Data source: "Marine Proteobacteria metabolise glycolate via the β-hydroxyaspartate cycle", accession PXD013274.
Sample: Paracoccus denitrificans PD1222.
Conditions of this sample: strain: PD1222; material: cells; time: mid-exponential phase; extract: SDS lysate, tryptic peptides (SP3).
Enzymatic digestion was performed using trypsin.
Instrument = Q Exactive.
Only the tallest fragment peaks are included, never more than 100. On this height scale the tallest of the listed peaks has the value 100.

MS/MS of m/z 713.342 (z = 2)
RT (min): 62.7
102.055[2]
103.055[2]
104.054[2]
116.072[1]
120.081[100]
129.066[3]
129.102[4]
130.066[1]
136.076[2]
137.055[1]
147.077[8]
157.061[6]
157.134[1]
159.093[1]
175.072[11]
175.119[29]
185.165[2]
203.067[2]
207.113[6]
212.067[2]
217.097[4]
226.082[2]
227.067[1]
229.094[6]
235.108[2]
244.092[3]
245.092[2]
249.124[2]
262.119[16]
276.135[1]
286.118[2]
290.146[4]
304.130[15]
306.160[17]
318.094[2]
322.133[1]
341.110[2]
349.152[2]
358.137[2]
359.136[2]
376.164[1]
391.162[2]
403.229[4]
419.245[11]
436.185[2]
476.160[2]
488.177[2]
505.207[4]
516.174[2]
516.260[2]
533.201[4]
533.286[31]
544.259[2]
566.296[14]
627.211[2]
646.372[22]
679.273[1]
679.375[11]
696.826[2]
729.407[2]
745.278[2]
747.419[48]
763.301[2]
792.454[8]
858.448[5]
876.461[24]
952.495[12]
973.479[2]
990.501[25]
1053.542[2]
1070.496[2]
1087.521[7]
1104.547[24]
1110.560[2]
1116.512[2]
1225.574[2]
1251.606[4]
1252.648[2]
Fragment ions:
175.12 → y1
306.16 → y2
419.25 → y3
533.29 → y4
646.37 → y5
747.42 → y6
876.46 → y7
990.50 → y8
1104.55 → y9
1251.61 → y10
175.07 → b2
436.19 → b4
679.27 → b6
516.26 → y4-NH3
729.41 → y6-H2O
858.45 → y7-H2O
973.48 → y8-NH3
1087.52 → y9-NH3
544.26 → y9-NH3++
157.06 → b2-H2O
304.13 → b3-H2O
533.20 → b5-NH3
147.08 → a2
207.11 → SF-CO internal
217.10 → SF-H2O internal
226.08 → NE-H2O internal
229.09 → NN internal
235.11 → SF internal
244.09 → NE internal
262.12 → FN internal
349.15 → SFN internal
358.14 → NNE internal
376.16 → FNN internal
505.21 → FNNE internal
102.06 → E immonium
104.05 → M immonium
120.08 → F immonium
Assignment: SSFNNETINLMR
P(correct): 0.99
Modified residues: none
Explained intensity: 79%
From protein: Mammalian cell entry related domain protein (Pden_2692, A1B5I5)
Protein's organism: Paracoccus denitrificans
Order taken from the database: none
Likely interfering peptide: SDDGTC(+57.02)ILYIDR, 2+, precursor 714.33. Ions: b2 203.07, y2 290.15, b3 318.09, y3 403.23, b5 476.16, y4 566.30, y5 679.38, y7 952.50, y8 1053.54, y9 1110.56